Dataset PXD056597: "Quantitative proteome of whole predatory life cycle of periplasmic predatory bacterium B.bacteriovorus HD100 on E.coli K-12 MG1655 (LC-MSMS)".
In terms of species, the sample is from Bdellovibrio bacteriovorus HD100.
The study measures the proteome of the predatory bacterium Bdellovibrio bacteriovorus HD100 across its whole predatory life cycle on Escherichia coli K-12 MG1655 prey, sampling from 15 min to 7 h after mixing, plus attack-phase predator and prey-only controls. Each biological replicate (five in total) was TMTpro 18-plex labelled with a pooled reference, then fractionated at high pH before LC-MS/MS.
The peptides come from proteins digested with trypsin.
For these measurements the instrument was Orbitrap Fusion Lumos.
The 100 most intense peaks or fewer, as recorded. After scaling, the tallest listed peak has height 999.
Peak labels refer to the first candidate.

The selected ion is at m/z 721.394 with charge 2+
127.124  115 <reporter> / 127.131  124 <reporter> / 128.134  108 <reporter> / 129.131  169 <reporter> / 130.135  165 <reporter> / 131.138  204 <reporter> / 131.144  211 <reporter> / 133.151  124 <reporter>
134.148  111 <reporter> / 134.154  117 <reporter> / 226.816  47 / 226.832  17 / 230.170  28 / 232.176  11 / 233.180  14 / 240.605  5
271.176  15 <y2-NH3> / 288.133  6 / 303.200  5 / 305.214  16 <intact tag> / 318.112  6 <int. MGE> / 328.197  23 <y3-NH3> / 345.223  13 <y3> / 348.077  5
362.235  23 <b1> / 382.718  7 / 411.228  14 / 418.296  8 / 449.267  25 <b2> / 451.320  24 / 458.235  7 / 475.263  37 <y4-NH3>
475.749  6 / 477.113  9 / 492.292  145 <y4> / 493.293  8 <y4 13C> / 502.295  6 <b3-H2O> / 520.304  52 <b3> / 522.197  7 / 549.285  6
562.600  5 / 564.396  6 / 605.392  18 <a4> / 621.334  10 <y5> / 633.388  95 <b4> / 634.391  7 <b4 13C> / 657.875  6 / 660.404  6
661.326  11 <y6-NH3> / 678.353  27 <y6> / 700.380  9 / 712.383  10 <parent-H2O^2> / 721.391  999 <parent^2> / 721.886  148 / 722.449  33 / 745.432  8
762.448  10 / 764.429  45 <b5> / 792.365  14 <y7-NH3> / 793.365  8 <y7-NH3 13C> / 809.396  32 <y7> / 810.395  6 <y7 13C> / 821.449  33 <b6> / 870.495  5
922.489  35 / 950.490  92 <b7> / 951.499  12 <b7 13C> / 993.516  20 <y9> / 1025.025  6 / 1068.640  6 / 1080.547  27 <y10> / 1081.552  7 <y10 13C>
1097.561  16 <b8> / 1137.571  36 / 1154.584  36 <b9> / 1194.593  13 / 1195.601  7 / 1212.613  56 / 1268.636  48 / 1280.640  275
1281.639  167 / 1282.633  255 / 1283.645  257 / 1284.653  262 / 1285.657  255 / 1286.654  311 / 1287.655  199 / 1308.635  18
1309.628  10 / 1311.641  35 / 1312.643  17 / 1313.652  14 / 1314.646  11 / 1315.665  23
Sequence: [+304.2071]-GSAIMGEFGLR (prob. 99%)
Modified residues: a TMTpro tag on the N-terminus
Monoisotopic mass: 1440.7720 Da
Bond coverage: 9 of 10
Precursor neutral mass: 1440.773 Da
Residues the ladder does not order: L10-R11